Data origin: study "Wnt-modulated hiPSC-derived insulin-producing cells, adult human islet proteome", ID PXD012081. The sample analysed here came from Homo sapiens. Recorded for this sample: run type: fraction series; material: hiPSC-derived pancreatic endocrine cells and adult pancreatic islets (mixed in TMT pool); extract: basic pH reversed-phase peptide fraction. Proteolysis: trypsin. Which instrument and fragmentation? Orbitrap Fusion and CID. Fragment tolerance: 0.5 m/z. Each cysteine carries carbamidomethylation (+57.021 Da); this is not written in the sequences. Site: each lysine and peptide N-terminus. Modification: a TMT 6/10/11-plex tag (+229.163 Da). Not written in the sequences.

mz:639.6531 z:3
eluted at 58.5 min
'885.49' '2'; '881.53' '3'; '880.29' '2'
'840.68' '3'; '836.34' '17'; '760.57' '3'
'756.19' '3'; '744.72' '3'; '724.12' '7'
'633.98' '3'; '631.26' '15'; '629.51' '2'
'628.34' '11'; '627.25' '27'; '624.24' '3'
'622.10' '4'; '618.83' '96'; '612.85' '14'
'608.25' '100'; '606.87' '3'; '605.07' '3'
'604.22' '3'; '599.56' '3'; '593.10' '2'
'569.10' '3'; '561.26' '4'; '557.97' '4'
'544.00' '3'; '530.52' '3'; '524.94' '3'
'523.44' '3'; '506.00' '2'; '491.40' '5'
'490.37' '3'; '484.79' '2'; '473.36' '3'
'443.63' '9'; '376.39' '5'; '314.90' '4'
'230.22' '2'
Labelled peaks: y1 (376.39); y2-H2O (473.36); y6++ (490.37); y2 (491.40)
Assignment: IACYSNM(+15.99)GFHDK
Probability: 90%
Other contenders: n/a
Modified residues: oxidation on M7
Molecular formula: C78[13C]8H131N19[15N]2O24S2
Mass error: +2.5 ppm
Intensity explained: 4%
Cleavages seen: 3 of 11
Protein: Zinc finger CCCH domain-containing protein 7A (ZC3H7A, Q8IWR0)
Species: Homo sapiens